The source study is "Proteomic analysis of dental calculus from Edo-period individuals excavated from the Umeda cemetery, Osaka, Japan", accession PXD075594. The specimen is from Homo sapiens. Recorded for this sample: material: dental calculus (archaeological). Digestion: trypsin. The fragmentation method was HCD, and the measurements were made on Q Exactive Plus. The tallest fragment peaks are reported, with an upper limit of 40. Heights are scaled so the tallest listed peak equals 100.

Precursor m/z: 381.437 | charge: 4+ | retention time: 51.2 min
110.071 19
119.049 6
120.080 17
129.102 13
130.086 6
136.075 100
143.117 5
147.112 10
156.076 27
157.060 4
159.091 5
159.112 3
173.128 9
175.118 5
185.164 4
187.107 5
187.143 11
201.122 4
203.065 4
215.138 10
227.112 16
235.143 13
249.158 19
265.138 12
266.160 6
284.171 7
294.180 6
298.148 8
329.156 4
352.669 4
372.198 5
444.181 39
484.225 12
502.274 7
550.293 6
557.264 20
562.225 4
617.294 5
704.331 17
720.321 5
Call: GRDDLYVSDAFHK
Probability: 99%
PTMs: none
Elemental formula: C67H99N19O22
Calculated monoisotopic mass: 1521.7212 Da
Matched intensity: 65%
Bond coverage: 8 of 12
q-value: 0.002
Measured neutral mass: 1521.719 Da
Cleavage: one end was not made by the enzyme
Order taken from the database: G1-D3, S8-D9, A10-F11
Peaks accounted for:
  147.112 y1 +K
  284.171 y2 +H
  502.274 y4 +AF
  704.331 y6 +SD
  352.669 y6++
  329.156 b3 +GRD
  444.181 b4 +D
  557.264 b5 +L
  720.321 b6 +Y
  129.102 y1-H2O
  130.086 y1-NH3
  266.160 y2-H2O
  156.076 b3-H2O++
  159.112 internal VS-CO
  187.107 internal VS
  203.065 internal SD
  110.071 immonium H
  120.080 immonium F
  136.075 immonium Y